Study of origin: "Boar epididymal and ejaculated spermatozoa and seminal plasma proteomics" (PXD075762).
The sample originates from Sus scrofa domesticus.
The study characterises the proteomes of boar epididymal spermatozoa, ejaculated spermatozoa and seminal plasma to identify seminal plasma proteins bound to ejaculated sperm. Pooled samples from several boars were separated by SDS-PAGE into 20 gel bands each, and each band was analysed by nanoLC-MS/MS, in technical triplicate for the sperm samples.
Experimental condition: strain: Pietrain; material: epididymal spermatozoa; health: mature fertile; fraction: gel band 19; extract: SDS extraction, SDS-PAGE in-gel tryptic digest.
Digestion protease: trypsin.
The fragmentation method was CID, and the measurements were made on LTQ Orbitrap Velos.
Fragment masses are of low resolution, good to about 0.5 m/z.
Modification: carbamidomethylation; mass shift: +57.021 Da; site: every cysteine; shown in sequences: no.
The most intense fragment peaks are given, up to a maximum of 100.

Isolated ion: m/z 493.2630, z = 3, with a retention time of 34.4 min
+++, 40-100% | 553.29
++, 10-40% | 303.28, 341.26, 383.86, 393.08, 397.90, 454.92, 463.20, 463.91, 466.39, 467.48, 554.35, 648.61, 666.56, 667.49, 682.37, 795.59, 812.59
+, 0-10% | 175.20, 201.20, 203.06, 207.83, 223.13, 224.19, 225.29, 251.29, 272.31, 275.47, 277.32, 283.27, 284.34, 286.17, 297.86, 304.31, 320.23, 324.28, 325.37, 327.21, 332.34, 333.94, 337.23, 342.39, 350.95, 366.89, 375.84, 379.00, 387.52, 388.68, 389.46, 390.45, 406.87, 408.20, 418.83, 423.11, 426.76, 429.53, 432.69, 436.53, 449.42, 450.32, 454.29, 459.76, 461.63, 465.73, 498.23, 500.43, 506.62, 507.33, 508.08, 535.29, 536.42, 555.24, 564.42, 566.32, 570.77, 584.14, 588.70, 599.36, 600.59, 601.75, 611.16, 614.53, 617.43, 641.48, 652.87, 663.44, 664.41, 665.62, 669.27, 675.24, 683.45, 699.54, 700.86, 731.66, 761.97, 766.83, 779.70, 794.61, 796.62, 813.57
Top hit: QERPTSLLSYQR [99%]
Modified residues: none; Calculated monoisotopic mass: 1476.7685 Da; Bond coverage: 6 of 11; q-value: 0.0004; Protein match: Calicin (CCIN, F1ST87); Location: 262-273; Neutral mass: 1476.767 Da
Ion assignments: 175.20: y1; 303.28: y2; 466.39: y3; 553.29: y4; 666.56: y5; 333.94: y5++; 699.54: b6; 812.59: b7; 406.87: b7++; 463.20: b8++; 341.26: b6-H2O++; 397.90: b7-H2O++; 554.35: y4 isotope; 667.49: y5 isotope